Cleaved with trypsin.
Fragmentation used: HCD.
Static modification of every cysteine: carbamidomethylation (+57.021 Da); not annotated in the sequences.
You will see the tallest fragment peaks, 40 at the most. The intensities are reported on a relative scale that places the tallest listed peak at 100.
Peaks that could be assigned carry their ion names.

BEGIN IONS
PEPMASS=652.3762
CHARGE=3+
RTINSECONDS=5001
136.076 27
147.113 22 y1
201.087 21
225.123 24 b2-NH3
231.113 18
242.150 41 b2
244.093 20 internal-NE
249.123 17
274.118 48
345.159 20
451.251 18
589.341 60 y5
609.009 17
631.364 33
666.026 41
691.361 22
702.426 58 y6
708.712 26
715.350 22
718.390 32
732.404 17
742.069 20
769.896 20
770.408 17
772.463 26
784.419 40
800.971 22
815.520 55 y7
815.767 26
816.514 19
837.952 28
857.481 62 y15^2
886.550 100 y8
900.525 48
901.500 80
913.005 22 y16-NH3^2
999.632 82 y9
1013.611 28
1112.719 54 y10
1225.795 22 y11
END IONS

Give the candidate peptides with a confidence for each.
IQNENMLLLALLSQARK, confident